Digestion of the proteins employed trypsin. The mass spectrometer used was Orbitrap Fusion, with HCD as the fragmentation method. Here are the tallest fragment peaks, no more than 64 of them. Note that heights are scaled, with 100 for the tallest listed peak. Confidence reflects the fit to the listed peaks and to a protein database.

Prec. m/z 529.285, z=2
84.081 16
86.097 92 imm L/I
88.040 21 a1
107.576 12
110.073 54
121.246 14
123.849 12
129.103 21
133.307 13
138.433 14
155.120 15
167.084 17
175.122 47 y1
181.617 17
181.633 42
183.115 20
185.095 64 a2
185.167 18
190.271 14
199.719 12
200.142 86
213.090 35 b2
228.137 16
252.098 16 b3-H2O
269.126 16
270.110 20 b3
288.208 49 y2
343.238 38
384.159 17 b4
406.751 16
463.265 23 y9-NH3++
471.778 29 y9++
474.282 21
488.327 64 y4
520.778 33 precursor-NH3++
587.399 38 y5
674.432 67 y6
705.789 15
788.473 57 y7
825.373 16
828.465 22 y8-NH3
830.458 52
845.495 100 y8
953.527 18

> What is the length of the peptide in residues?
The peptide has 10 residues.

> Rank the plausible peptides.
DPGNSVSLLR
P(correct): 99%
Lower-ranked matches: none found

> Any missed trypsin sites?
None.

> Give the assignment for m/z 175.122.
The ion observed at m/z 175.122 is y1. It represents the last residue (R), charge 1+.

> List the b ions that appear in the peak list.
b2, b3 and b4.